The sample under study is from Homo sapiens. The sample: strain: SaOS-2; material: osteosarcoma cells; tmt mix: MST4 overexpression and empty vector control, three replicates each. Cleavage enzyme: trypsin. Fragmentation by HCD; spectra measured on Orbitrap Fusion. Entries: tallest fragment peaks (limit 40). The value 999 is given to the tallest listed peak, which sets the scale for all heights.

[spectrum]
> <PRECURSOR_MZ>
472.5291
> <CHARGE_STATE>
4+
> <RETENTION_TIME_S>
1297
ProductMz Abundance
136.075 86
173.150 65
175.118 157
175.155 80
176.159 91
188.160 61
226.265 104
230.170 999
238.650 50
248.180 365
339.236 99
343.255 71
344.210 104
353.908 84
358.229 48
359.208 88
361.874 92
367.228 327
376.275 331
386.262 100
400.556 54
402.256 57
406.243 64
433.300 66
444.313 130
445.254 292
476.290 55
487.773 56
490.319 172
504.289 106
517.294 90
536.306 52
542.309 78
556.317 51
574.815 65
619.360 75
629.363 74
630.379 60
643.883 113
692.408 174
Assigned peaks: whole tag = 230.170, y1 = 376.275, b1 = 367.228, y11++ = 692.408, y3 = 490.319, y10++ = 643.883, b2 = 504.289, a1 = 339.236, y4 = 619.360, y2 = 433.300, a2 = 476.290
Rank 1: (tmt)-HHPSIRPTLEGGK(tmt)
How sure: 99%
Formula: C78[13C]8H141N23[15N]2O22; Precursor mass error: -1.0 ppm; Share of listed intensity explained: 48%; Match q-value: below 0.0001; Protein: Electron transfer flavoprotein-ubiquinone oxidoreductase, mitochondrial (ETFDH, Q16134); Protein positions: 345-357; Organism: Homo sapiens; Stretches of unproven order: S4-L9